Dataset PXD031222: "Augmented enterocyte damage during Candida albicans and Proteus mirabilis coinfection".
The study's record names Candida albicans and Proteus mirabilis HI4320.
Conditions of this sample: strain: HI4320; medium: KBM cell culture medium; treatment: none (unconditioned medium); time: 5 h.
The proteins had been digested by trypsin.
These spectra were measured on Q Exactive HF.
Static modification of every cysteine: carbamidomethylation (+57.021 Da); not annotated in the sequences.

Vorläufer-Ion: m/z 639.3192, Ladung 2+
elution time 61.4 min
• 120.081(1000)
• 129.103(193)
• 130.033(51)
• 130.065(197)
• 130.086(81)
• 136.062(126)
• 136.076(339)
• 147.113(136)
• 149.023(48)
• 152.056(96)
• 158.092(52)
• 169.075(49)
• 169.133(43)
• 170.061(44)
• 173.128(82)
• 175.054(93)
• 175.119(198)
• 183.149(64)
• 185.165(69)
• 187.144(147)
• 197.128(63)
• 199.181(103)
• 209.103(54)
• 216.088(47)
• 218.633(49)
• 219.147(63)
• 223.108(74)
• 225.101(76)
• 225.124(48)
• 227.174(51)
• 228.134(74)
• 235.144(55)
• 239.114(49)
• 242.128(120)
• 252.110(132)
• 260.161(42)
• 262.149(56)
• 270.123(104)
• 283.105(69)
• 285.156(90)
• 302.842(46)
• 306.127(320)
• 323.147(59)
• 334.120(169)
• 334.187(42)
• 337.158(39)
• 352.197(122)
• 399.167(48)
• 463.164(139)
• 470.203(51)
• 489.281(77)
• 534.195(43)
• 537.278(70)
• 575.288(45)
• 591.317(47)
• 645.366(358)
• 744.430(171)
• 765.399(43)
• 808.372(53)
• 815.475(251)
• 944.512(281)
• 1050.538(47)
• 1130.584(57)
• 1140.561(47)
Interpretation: M[Oxidation]WEAVGVQVSR (confidence 0.99)
Calculated mass: 1276.6234 Da; Error: +0.3 ppm; Share of listed intensity explained: 36%; Bonds covered: 8 of 10; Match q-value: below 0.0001; Organism: Proteus mirabilis
Peaks accounted for: 175.12: y1, 262.15: y2, 489.28: y4, 645.37: y6, 744.43: y7, 815.48: y8, 944.51: y9, 1130.58: y10, 334.12: b2, 463.16: b3, 534.20: b4, 158.09: y1-NH3, 270.12: b2-CH4SO, 399.17: b3-CH4SO, 470.20: b4-CH4SO, 306.13: a2, 228.13: internal AVG, 285.16: internal GVQ